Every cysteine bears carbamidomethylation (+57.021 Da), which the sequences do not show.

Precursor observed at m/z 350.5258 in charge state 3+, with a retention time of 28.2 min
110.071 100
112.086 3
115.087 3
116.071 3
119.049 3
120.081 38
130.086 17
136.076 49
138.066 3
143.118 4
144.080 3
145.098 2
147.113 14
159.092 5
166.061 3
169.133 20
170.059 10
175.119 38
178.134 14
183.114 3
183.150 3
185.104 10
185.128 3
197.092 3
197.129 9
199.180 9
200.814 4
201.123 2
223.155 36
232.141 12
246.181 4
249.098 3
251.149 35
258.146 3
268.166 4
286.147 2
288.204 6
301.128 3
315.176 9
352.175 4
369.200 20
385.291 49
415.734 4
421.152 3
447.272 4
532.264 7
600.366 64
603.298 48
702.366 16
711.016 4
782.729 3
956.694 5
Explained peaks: 110.071 is H immonium, 112.086 is R-NH3 immonium, 136.076 is Y immonium, 169.133 is internal PV-CO, 175.119 is y1, 185.104 is y3++, 197.129 is internal PV, 223.155 is a2, 232.141 is y2, 251.149 is b2, 268.166 is internal PVA, 301.128 is internal YH, 352.175 is y3-NH3, 369.200 is y3, 447.272 is b4, 532.264 is y4, 603.298 is y5, 702.366 is y6
Possible peptides:
#1 HLPVAYHGR 99%
Modified residues: none | Molecular formula: C48H72N16O11 | Error: -1.0 ppm | Bond coverage: 7 of 8 | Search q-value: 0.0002 | Organism: Apis mellifera | Observed mass: 1048.556 Da | Residues whose order the peaks leave open: H1-L2

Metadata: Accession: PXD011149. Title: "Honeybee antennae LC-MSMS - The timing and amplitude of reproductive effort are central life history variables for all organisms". Sample from Apis mellifera. Digestion enzyme: trypsin. Instrument = Q Exactive.